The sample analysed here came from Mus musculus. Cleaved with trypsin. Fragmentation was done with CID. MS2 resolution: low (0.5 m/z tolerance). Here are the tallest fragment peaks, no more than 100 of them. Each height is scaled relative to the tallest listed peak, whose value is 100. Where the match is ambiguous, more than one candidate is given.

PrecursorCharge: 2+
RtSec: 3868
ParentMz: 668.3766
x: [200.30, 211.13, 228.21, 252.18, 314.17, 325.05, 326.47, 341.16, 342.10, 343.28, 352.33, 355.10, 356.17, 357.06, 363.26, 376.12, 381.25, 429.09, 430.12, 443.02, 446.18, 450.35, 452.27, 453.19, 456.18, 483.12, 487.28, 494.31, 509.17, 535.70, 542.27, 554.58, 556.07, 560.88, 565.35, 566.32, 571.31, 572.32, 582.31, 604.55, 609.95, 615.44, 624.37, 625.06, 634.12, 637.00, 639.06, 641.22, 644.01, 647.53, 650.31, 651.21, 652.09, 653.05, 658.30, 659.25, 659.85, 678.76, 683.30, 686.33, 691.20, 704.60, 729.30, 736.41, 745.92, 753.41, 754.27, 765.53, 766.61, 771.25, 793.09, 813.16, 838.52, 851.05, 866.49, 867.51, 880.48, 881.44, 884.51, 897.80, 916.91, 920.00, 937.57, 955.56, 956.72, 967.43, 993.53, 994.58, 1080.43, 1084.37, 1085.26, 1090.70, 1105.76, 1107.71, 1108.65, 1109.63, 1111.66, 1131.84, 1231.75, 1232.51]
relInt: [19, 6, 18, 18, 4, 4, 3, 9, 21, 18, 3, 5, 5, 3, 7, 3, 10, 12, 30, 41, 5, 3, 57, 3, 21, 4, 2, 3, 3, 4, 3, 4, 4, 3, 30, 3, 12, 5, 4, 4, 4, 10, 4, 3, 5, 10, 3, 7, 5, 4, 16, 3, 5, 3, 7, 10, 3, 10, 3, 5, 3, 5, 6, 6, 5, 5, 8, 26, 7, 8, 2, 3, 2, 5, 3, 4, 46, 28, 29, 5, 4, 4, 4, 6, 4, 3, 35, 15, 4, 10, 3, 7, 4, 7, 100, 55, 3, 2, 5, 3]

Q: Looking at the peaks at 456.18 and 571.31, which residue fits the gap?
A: The difference is 115.13, which corresponds to aspartate (D), residue mass 115.03.

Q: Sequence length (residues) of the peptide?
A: 12 amino acid residues.

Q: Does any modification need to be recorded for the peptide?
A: Yes, the peptide bears a heavy SILAC label on K12.

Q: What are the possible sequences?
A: NLDLDSIIAEVK[Label:13C(6)] (99%)

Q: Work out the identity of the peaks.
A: y2 252.18, y3 381.25, y4 452.27, y5 565.35, y7 765.53, y8 880.48, y9 993.53, y10 1108.65, b2 228.21, b4 456.18, b5 571.31, b6 658.30, b8 884.51, b9 955.56, y3-H2O 363.26, y10-H2O 1090.70, b2-NH3 211.13, b6-NH3 641.22, b7-H2O 753.41, b8-H2O 866.49, b8-NH3 867.51, b9-H2O 937.57, a2 200.30, precursor-H2O²⁺ 659.25, y4+i 453.19, y5+i 566.32, b5+i 572.32, y7+i 766.61, y8+i 881.44, b9+i 956.72, y9+i 994.58, y10+i 1109.63

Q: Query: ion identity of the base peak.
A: Peak m/z 1108.65 -> y10: the last 10 residues (DLDSIIAEVK), charge 1+.

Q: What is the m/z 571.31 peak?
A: The ion observed at m/z 571.31 is b5. It represents the first 5 residues (NLDLD), charge 1+.

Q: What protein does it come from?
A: Keratin, type II cytoskeletal 79 (Krt79, Q8VED5), residues 304 to 315 (shared; other genes: 4).